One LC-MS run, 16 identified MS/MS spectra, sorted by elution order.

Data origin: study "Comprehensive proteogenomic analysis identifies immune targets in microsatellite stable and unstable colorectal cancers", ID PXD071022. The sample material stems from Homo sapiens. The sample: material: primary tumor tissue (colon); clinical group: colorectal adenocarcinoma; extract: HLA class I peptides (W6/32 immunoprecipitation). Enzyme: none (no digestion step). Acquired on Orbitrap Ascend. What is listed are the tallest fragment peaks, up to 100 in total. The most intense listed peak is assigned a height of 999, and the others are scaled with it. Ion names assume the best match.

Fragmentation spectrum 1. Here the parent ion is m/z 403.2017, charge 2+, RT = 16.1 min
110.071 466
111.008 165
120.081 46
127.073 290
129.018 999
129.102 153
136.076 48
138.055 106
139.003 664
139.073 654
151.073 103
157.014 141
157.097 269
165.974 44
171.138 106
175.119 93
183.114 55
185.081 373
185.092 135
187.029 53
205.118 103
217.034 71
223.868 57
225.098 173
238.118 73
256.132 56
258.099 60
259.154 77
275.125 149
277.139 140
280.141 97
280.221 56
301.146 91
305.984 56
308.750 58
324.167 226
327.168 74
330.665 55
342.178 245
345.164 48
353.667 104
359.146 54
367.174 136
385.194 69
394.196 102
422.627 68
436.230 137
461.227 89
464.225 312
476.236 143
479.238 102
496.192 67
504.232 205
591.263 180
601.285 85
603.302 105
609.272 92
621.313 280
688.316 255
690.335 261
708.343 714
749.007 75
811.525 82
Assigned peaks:
  205.118 y2
  342.178 y3
  479.238 y4
  621.313 y6
  708.343 y7
  185.092 b2
  256.132 b3
  327.168 b4
  464.225 b5
  601.285 b6
  301.146 b6++
  688.316 b7
  324.167 y3-H2O
  461.227 y4-H2O
  603.302 y6-H2O
  690.335 y7-H2O
  238.118 b3-H2O
  157.097 a2
  436.230 a5
  394.196 prec-H2O++
  280.141 internal-AAH
  367.174 internal-SAAH
  110.071 imm(H)
Rank 1: PSAAHHSV
Chance of being right: 99%
Error: +1.2 ppm

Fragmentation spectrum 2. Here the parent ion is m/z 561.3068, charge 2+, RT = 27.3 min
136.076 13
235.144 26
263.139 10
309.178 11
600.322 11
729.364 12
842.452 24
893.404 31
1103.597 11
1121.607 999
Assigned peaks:
  309.178 y5++
  263.139 b2
  600.322 y5-NH3
  729.364 y6-NH3
  842.452 y7-NH3
  235.144 a2
  1121.607 prec
  136.076 imm(Y)
Rank 1: YVIESARQR
Chance of being right: 90%
Error: +0.1 ppm

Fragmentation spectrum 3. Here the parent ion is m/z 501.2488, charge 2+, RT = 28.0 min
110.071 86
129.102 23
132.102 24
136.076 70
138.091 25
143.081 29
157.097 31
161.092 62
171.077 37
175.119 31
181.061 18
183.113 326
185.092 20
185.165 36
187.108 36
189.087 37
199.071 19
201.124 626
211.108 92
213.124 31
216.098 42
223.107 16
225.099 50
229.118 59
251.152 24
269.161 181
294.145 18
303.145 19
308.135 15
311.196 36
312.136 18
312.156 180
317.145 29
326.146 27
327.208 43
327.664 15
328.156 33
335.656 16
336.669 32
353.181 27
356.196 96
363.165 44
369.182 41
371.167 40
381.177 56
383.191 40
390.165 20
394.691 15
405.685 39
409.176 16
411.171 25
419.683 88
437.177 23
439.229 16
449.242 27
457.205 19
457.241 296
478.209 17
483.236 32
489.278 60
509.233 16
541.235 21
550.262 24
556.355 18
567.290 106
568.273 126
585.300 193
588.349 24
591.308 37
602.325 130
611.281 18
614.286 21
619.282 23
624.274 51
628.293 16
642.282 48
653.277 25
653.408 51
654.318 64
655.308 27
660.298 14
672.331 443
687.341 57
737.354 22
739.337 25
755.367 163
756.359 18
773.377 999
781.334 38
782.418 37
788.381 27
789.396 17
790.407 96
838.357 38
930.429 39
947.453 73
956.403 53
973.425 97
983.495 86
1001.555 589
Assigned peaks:
  132.102 y1
  269.161 y2
  356.196 y3
  457.241 y4
  585.300 y5
  672.331 y6
  336.669 y6++
  773.377 y7
  229.118 b2
  251.152 y2-H2O
  439.229 y4-H2O
  567.290 y5-H2O
  568.273 y5-NH3
  654.318 y6-H2O
  655.308 y6-NH3
  327.664 y6-H2O++
  328.156 y6-NH3++
  755.367 y7-H2O
  756.359 y7-NH3
  211.108 b2-H2O
  312.156 b3-H2O
  628.293 b6-H2O
  201.124 a2
  161.092 internal-TS-CO
  171.077 internal-TS-H2O
  189.087 internal-TS
  216.098 internal-SQ
  225.099 internal-SH
  308.135 internal-TSH-H2O
  317.145 internal-TSQ
  326.146 internal-TSH
  110.071 imm(H)
Rank 1: EVTSQTSHL
Chance of being right: 99%
Error: +0.5 ppm

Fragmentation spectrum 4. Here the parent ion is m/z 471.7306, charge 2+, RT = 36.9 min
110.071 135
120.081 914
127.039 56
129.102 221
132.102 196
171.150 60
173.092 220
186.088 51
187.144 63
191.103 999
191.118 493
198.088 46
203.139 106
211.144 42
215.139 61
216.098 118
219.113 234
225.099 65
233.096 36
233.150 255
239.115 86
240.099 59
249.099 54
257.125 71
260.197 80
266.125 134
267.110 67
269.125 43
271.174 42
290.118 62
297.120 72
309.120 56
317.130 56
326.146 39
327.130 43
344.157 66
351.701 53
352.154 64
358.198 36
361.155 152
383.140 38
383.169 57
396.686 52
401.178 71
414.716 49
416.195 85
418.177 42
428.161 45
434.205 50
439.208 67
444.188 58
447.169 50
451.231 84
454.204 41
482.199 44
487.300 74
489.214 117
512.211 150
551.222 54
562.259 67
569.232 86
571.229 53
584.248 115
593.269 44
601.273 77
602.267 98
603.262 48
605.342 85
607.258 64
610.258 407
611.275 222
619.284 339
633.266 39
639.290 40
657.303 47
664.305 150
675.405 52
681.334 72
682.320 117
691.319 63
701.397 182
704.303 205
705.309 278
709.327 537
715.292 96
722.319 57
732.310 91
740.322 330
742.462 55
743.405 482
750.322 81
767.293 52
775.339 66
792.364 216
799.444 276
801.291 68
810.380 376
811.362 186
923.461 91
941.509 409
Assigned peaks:
  132.102 y1
  203.139 y2
  225.099 b2
  512.211 b5
  611.275 b6
  740.322 b7
  811.362 b8
  593.269 b6-H2O
  110.071 imm(H)
Rank 1: SHSEAVEAI
Chance of being right: 90%
Error: +1.3 ppm
Likely co-fragmented peptide: FASQQGMTA (2+), giving y2 191.103, b2 219.113, b4 434.205, b5 562.259, b6 619.284, y7 722.319, b7 750.322

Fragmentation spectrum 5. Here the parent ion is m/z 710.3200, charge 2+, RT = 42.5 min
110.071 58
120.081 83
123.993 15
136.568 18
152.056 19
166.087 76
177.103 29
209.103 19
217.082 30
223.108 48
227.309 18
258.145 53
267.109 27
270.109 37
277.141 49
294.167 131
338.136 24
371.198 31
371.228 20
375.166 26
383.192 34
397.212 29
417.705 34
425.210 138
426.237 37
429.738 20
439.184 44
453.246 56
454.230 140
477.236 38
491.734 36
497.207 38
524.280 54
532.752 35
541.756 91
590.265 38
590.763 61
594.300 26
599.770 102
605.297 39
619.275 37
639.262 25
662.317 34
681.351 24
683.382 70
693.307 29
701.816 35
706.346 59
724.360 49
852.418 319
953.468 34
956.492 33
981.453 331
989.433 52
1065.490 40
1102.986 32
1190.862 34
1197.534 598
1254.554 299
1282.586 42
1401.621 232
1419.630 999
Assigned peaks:
  166.087 y1
  223.108 y2
  338.136 y3
  439.184 y4
  1282.586 y11
  294.167 b2
  425.210 b3
  724.360 b6
  852.418 b7
  981.453 b8
  541.756 b9++
  1197.534 b10
  1254.554 b11
  277.141 b2-NH3
  605.297 b5-H2O
  706.346 b6-H2O
  417.705 b7-H2O++
  1065.490 b9-NH3
  532.752 b9-H2O++
  590.265 b10-H2O++
  590.763 b10-NH3++
  619.275 b11-NH3++
  397.212 a3
  953.468 a8
  701.816 prec-NH3++
  1419.630 prec
  217.082 internal-TD
  110.071 imm(H)
  120.081 imm(F)
Rank 1: HRMPTTQETDGF
Chance of being right: 99%
Error: +0.4 ppm

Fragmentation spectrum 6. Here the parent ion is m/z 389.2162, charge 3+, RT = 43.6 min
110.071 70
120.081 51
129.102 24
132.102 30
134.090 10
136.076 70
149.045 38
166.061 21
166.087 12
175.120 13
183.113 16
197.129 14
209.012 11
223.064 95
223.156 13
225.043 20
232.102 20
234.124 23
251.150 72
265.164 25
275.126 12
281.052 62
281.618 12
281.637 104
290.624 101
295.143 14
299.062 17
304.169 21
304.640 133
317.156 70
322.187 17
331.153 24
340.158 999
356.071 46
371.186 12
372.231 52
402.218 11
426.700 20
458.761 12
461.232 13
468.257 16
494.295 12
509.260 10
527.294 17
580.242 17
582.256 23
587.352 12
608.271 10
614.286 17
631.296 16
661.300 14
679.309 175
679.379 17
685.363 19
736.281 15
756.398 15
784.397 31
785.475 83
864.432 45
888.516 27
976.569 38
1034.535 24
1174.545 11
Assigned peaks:
  132.102 y1
  587.352 y5
  251.150 b2
  322.187 b3
  864.432 b7
  1034.535 b9
  281.637 b5-NH3++
  509.260 b9-NH3++
  223.156 a2
  110.071 imm(H)
Rank 1: IHAEQERVAL
Chance of being right: 90%
Error: +1.4 ppm

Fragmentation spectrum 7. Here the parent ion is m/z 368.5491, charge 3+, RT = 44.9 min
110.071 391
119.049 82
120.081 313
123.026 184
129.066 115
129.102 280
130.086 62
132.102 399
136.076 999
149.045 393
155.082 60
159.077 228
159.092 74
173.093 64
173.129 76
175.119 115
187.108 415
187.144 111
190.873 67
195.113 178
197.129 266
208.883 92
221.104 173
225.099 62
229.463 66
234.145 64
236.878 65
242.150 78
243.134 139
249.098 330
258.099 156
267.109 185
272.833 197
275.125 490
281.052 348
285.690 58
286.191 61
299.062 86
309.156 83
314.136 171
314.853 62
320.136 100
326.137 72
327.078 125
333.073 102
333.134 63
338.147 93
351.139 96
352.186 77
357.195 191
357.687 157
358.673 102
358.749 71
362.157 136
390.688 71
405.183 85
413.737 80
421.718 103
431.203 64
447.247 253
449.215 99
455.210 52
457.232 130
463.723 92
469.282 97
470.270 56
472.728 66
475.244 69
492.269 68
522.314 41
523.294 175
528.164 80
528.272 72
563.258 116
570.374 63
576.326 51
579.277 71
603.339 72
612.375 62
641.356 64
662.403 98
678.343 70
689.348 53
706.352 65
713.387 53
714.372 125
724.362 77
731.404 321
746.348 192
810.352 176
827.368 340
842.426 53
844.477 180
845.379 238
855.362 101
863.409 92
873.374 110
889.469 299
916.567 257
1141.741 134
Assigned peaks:
  132.102 y1
  275.125 b2
  362.157 b3
  475.244 b4
  603.339 b5
  731.404 b6
  844.477 b7
  242.150 y2-H2O
  243.134 y2-NH3
  612.375 y5-NH3
  457.232 b4-H2O
  713.387 b6-H2O
  714.372 b6-NH3
  357.195 b6-H2O++
  357.687 b6-NH3++
  413.737 b7-H2O++
  447.247 a4
  110.071 imm(H)
Rank 1: HHSIKQLQL
Chance of being right: 99%
Error: +0.7 ppm

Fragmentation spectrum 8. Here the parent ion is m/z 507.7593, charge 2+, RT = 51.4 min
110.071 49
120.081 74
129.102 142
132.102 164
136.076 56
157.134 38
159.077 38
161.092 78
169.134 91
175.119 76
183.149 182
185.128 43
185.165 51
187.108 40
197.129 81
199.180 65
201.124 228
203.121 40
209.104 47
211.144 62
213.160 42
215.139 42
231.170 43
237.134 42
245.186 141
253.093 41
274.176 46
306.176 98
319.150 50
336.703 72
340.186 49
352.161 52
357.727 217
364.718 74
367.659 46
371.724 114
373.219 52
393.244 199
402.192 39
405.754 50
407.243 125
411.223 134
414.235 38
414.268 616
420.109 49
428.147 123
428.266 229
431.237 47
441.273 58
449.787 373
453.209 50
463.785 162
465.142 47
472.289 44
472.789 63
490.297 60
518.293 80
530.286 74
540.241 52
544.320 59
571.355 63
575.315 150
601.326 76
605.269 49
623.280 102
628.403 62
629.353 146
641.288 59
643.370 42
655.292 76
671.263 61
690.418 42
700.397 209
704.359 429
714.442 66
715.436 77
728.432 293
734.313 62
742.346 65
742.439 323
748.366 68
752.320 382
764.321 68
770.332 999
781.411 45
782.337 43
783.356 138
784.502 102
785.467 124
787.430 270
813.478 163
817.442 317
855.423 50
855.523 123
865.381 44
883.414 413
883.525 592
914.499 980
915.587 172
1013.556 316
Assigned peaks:
  132.102 y1
  245.186 y2
  237.134 b2
  352.161 b3
  453.209 b4
  540.241 b5
  641.288 b6
  770.332 b7
  883.414 b8
  623.280 b6-H2O
  752.320 b7-H2O
  855.423 a8
  110.071 imm(H)
Rank 1: VHDTSTELL
Chance of being right: 99%
Error: +1.1 ppm

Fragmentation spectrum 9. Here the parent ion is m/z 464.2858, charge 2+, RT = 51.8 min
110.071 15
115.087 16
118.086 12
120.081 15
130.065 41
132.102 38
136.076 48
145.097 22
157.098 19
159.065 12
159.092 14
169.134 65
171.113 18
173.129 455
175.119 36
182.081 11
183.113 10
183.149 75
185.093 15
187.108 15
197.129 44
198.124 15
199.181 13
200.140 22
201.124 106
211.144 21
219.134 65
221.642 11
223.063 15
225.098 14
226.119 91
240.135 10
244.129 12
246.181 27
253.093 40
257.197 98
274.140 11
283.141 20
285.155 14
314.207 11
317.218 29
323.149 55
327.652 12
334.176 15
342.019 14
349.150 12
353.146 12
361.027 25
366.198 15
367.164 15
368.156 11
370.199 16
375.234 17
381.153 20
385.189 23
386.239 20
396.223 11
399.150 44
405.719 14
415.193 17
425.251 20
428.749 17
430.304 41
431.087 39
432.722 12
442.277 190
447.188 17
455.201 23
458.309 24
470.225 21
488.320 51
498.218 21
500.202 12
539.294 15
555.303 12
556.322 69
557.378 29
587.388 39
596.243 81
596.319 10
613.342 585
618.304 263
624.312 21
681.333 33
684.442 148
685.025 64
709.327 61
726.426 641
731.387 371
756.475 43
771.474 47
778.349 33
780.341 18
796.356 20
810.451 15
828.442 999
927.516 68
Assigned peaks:
  175.119 y1
  375.234 y3
  488.320 y4
  587.388 y5
  684.442 y6
  771.474 y7
  386.239 y7++
  157.098 b2
  244.129 b3
  226.119 b3-H2O
Rank 1: GVSPVITVR
Chance of being right: 90%
Error: +2.3 ppm

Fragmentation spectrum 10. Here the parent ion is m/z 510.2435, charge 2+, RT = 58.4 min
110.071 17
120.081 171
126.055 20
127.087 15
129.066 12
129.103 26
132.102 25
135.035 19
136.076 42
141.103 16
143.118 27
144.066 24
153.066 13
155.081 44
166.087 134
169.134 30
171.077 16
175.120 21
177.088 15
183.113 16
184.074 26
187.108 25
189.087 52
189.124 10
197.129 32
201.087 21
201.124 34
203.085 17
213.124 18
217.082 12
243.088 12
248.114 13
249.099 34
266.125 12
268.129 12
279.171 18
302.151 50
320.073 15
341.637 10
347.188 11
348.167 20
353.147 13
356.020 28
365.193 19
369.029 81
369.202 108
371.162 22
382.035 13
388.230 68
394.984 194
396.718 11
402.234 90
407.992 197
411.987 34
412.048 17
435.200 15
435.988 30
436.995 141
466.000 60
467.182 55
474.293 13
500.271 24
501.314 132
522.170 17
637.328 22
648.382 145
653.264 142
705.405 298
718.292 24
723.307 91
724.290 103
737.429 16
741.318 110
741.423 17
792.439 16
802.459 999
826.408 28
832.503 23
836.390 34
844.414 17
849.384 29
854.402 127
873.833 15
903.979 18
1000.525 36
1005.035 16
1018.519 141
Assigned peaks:
  166.087 y1
  279.171 y2
  266.125 b2
  365.193 b3
  741.318 b7
  371.162 b7++
  854.402 b8
  248.114 b2-H2O
  249.099 b2-NH3
  348.167 b3-NH3
  435.200 b4-NH3
  723.307 b7-H2O
  724.290 b7-NH3
  836.390 b8-H2O
  826.408 a8
  110.071 imm(H)
  120.081 imm(F)
Rank 1: QHVSSSDLF
Chance of being right: 99%
Error: +0.5 ppm
Likely co-fragmented peptide: DTPGFIVNR (2+), giving y1 175.120, b2 217.082, y3 388.230, y4 501.314, y5 648.382, y6 705.405, y7 802.459

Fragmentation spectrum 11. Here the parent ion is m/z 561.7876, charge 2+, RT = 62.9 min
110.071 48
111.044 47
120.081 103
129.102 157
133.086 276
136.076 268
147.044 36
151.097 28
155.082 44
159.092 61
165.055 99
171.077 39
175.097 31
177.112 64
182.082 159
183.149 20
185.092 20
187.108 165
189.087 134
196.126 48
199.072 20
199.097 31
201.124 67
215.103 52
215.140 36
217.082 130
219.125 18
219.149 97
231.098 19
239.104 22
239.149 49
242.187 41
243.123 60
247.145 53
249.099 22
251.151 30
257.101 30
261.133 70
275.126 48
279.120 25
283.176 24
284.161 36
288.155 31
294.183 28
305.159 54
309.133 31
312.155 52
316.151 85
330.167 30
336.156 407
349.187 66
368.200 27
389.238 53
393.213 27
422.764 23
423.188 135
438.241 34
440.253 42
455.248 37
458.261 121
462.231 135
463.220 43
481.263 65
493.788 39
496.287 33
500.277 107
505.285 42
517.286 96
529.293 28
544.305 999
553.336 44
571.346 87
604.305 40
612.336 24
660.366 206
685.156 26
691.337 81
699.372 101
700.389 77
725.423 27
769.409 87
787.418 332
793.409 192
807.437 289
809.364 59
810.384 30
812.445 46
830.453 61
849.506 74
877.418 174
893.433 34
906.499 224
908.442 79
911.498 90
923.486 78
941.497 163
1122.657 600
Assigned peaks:
  182.082 y1
  239.104 y2
  336.156 y3
  423.188 y4
  793.409 y7
  906.499 y8
  217.082 b2
  330.167 b3
  458.261 b4
  571.346 b5
  700.389 b6
  787.418 b7
  941.497 b9
  199.072 b2-H2O
  312.155 b3-H2O
  440.253 b4-H2O
  553.336 b5-H2O
  769.409 b7-H2O
  923.486 b9-H2O
  189.087 a2
  136.076 imm(Y)
Rank 1: DTIKIESPGY
Chance of being right: 99%
Error: +0.2 ppm

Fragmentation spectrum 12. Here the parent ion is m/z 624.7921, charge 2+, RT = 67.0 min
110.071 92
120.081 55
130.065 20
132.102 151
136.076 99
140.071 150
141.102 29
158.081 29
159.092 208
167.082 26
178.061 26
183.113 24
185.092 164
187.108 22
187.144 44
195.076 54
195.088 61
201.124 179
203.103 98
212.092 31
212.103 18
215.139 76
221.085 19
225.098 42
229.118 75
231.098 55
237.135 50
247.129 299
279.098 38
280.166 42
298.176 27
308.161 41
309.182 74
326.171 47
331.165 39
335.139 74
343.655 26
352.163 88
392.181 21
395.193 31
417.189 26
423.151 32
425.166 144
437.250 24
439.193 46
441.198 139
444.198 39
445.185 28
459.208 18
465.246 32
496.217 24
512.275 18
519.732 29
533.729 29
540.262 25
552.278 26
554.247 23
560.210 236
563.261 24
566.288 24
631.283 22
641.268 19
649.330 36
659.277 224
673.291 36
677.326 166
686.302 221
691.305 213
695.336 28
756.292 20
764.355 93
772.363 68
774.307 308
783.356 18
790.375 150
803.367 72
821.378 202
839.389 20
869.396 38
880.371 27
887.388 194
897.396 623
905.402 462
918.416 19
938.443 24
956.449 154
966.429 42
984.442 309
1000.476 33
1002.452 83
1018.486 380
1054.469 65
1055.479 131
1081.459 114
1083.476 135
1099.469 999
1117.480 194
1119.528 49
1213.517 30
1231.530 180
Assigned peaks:
  132.102 y1
  247.129 y2
  554.247 y5
  691.305 y6
  790.375 y7
  905.402 y8
  1018.486 y9
  1119.528 y10
  231.098 b2
  459.208 b4
  695.336 b6
  839.389 b8
  1002.452 b9
  1117.480 b10
  229.118 y2-H2O
  392.181 y3-H2O
  673.291 y6-H2O
  772.363 y7-H2O
  887.388 y8-H2O
  444.198 y8-H2O++
  1000.476 y9-H2O
  326.171 b3-H2O
  441.198 b4-H2O
  540.262 b5-H2O
  677.326 b6-H2O
  764.355 b7-H2O
  821.378 b8-H2O
  984.442 b9-H2O
  1099.469 b10-H2O
  203.103 a2
  187.144 internal-TI-CO
  215.139 internal-TI
  225.098 internal-HS
  237.135 internal-VH
  279.098 internal-YD
  423.151 internal-SGYD
  439.193 internal-DVHS
  445.185 internal-HSGY
  465.246 internal-IDVH
  110.071 imm(H)
  136.076 imm(Y)
Rank 1: ETIDVHSGYDI
Chance of being right: 99%
Error: +2.1 ppm
Likely co-fragmented peptide: GHYRGDPNWF (2+), giving b2 195.088, y2 352.163, y4 563.261, b6 686.302, b7 783.356, b8 897.396, y8 1054.469, b9 1083.476

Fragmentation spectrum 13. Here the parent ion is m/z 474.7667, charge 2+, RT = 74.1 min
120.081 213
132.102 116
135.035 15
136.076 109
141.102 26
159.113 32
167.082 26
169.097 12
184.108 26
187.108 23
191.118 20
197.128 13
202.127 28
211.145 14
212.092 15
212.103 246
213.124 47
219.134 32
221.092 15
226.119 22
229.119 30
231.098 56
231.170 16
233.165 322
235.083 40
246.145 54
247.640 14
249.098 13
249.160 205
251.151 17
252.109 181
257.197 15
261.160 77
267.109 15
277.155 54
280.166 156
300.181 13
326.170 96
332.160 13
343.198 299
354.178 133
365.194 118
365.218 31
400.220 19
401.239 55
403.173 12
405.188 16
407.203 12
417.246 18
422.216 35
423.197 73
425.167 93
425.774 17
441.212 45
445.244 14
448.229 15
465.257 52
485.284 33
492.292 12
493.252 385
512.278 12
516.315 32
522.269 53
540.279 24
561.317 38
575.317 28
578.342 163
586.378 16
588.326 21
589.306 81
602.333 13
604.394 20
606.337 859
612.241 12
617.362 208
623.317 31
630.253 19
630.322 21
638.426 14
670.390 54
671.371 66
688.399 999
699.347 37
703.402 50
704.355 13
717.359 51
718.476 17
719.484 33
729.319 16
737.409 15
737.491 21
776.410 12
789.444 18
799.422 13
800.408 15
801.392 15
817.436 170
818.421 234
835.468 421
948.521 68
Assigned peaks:
  132.102 y1
  246.145 y2
  343.198 y3
  252.109 b2
  365.194 b3
  422.216 b4
  493.252 b5
  606.337 b6
  817.436 b8
  229.119 y2-NH3
  326.170 y3-NH3
  235.083 b2-NH3
  405.188 b4-NH3
  588.326 b6-H2O
  589.306 b6-NH3
  799.422 b8-H2O
  800.408 b8-NH3
  465.257 a5
  578.342 a6
  948.521 prec
Rank 1: NHLGALPNI
Chance of being right: 99%
Error: -0.0 ppm

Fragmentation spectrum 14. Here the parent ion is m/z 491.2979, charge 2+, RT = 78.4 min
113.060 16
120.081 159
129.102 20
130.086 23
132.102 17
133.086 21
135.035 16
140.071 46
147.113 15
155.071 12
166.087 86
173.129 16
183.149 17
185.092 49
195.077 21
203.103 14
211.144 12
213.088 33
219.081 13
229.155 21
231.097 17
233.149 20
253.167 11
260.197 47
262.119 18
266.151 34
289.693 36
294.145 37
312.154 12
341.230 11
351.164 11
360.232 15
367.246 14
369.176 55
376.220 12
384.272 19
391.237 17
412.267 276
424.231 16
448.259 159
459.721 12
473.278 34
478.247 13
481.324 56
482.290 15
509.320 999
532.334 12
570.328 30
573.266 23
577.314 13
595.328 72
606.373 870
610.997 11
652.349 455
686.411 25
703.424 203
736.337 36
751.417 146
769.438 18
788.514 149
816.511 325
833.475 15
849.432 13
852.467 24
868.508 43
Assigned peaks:
  166.087 y1
  376.220 y3
  473.278 y4
  570.328 y5
  868.508 y8
  341.230 b3
  412.267 b4
  509.320 b5
  606.373 b6
  703.424 b7
  816.511 b8
  253.167 b2-NH3
  384.272 a4
  481.324 a5
  788.514 a8
  482.290 prec-H2O++
  183.149 internal-PL-CO
  211.144 internal-PL
  266.151 internal-APP
  120.081 imm(F)
Rank 1: IRAAPPPLF
Chance of being right: 99%
Error: +0.5 ppm
Likely co-fragmented peptide: ETVGFGMLK (2+), giving y1 147.113, b2 231.097, y2 260.197, y3 391.237, y4 448.259, y5 595.328, y6 652.349, y7 751.417, y8 852.467

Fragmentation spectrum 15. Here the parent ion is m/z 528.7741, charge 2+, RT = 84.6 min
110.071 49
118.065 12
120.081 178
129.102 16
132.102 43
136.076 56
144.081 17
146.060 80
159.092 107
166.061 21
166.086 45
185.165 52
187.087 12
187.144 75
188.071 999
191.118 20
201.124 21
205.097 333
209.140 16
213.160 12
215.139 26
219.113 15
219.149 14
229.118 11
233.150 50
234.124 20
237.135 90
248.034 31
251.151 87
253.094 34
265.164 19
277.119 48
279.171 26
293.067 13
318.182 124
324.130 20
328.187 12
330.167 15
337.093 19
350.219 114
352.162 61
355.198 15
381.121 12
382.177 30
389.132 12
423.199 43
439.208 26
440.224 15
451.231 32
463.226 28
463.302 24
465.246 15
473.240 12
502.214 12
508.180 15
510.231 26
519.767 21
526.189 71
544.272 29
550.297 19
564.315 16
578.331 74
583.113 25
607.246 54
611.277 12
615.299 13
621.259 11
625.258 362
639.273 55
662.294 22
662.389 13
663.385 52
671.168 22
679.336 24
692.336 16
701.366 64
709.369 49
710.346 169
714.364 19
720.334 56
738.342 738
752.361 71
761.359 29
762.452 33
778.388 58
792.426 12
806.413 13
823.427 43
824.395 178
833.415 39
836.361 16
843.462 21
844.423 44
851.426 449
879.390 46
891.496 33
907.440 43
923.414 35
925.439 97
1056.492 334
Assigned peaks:
  132.102 y1
  233.150 y2
  251.151 b2
  350.219 b3
  463.302 b4
  578.331 b5
  709.369 b6
  824.395 b7
  925.439 b8
  463.226 b8++
  215.139 y2-H2O
  330.167 y3-H2O
  907.440 b8-H2O
  519.767 prec-H2O++
  110.071 imm(H)
Rank 1: IHVIDMDTI
Chance of being right: 90%
Error: +1.4 ppm

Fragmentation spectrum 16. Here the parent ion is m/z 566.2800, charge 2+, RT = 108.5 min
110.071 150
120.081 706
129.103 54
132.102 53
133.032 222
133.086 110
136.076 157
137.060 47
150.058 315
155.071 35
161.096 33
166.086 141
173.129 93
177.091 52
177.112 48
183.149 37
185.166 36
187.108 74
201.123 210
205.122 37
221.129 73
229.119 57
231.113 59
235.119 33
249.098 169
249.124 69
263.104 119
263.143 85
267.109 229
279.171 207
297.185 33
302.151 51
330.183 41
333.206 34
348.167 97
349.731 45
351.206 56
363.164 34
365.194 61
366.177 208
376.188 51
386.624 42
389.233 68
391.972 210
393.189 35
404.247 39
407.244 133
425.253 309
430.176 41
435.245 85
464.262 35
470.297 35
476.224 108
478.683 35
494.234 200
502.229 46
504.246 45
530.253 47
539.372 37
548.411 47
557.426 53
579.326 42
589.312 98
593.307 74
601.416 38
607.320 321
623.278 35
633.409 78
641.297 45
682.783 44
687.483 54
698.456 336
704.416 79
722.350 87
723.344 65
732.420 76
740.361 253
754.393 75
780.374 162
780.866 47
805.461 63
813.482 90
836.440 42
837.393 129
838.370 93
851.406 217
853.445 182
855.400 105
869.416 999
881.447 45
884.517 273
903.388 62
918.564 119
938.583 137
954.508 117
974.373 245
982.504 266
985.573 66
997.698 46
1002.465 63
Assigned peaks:
  150.058 y1
  263.143 y2
  267.109 b2
  366.177 b3
  494.234 b4
  607.320 b5
  754.393 b6
  869.416 b7
  982.504 b8
  249.098 b2-H2O
  348.167 b3-H2O
  476.224 b4-H2O
  589.312 b5-H2O
  851.406 b7-H2O
  579.326 a5
  954.508 a8
  365.194 internal-HVQ
  376.188 internal-LFD
  504.246 internal-QLFD
  110.071 imm(H)
  120.081 imm(F)
Rank 1: EHVQLFDLM
Chance of being right: 99%
Error: +2.1 ppm